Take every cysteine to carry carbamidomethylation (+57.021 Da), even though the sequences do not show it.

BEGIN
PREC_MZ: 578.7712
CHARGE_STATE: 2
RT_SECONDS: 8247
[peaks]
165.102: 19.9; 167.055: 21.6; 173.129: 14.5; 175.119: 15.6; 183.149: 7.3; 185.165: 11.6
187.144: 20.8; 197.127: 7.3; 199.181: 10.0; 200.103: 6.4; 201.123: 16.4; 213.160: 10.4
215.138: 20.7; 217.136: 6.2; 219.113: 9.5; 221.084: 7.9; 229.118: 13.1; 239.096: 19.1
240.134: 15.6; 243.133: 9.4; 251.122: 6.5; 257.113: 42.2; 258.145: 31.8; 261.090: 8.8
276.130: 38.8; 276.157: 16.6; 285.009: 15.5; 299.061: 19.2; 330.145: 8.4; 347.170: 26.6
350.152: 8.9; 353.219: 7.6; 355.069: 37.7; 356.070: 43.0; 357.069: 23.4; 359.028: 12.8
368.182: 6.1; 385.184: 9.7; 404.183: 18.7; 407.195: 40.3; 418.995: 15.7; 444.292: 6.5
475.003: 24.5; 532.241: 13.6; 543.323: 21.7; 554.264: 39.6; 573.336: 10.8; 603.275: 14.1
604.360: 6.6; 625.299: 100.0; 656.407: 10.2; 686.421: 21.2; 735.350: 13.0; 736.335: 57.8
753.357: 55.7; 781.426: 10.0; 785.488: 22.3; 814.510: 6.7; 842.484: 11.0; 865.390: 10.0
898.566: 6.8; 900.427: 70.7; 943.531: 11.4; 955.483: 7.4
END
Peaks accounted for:
m/z 276.16: y2
m/z 407.20: y3
m/z 554.26: y4
m/z 625.30: y5
m/z 753.36: y6
m/z 900.43: y7
m/z 257.11: b2
m/z 404.18: b3
m/z 532.24: b4
m/z 603.28: b5
m/z 258.15: y2-18
m/z 735.35: y6-18
m/z 736.34: y6-17
m/z 368.18: y6-18^2
m/z 229.12: a2
m/z 200.10: QA internal
m/z 219.11: AF internal
m/z 261.09: ME internal
m/z 347.17: FQA internal
m/z 350.15: AFM internal
Possible sequences:
- (+27.99)-EVFQAFMEK: 0.90
Monoisotopic mass: 1155.5270 Da; Precursor mass error: +0.7 ppm; Source protein: Ferredoxin, 2Fe-2S (fdx4, O66511); Precursor neutral mass: 1155.528 Da; Stretches of unproven order: E1-V2, E8-K9

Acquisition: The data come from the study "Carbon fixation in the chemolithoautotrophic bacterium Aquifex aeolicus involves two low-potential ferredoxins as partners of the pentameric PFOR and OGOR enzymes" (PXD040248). organism=Aquifex aeolicus. The sample: strain: VF5; material: cells; medium: SME mineral medium with thiosulfate under H2/CO2; time: late exponential phase; extract: total protein extract (5% SDS), S-Trap digestion. Proteins were cut into peptides with trypsin. Instrument used: Q Exactive. Fragmentation used: HCD.